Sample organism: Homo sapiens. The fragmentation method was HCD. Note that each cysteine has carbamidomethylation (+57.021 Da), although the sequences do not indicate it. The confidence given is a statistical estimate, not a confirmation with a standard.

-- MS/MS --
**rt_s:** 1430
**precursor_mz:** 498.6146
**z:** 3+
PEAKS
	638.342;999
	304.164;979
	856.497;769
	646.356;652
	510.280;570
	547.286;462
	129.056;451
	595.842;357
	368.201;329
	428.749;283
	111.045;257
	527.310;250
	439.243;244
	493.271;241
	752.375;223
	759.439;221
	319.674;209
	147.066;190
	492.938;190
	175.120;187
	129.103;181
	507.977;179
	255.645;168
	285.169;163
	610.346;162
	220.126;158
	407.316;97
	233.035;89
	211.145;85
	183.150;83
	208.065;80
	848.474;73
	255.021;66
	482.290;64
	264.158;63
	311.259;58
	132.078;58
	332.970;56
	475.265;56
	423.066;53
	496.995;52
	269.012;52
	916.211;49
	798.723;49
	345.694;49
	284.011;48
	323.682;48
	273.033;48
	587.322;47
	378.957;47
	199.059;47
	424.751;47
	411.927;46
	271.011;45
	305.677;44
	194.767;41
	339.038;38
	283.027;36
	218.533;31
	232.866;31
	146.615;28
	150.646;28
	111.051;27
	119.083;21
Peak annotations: 175.120 = y1, 183.150 = int(PL-CO), 211.145 = int(PL), 220.126 = b4++, 255.645 = b5++, 285.169 = b2, 304.164 = y2, 319.674 = b6++, 323.682 = y5++, 368.201 = b7++, 428.749 = y7++, 439.243 = b4, 482.290 = a5, 492.938 = prec-NH3+++, 493.271 = prec-NH3+++ isotope, 510.280 = b5, 547.286 = y4, 587.322 = b11-NH3++, 595.842 = b11++, 610.346 = a6, 638.342 = b6, 646.356 = y5, 759.439 = y6, 848.474 = b8, 856.497 = y7
Suggested sequence: RQPGAQPLVKDER [confident, 99%]
Error: +7.3 ppm | Matched intensity: 70% | Cleavages seen: 9 of 12 | Taxon: Homo sapiens | Precursor neutral mass: 1492.822 Da